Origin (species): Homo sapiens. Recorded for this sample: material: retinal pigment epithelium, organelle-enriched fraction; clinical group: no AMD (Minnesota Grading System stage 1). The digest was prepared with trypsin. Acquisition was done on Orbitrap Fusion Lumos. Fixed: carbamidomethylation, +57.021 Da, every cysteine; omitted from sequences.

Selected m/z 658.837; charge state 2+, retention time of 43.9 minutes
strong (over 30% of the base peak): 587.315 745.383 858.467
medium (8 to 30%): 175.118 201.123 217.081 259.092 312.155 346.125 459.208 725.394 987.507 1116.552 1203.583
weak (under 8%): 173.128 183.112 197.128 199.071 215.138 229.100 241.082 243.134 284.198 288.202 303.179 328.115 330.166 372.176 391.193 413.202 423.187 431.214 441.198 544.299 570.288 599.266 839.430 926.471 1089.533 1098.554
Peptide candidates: {"LSEEISAPVSER": "high"}
Molecular formula: C55H93N15O22
Theoretical neutral mass: 1315.6620 Da
Intensity explained: 88%
Cleavages seen: 8 of 11
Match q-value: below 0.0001
Protein: Transmembrane protein 35B (TMEM35B, Q8NCS4)
Residues: 24-35
Residues whose order the peaks leave open: S6-A7, P8-V9, S10-E11
Peak assignments:
173.128	a2
175.118	y1
183.112	b2-H2O
197.128	internal-PV
199.071	internal-SE-H2O
201.123	b2
215.138	internal-EI-CO
217.081	internal-SE
241.082	internal-EE-H2O
243.134	internal-EI
259.092	internal-EE
312.155	b3-H2O
328.115	internal-SEE-H2O
330.166	b3
346.125	internal-SEE
372.176	internal-EEI
391.193	y3
413.202	internal-PVSE
431.214	a4
441.198	b4-H2O
459.208	b4
570.288	y5-NH3
587.315	y5
745.383	y7
858.467	y8
987.507	y9
1116.552	y10
1203.583	y11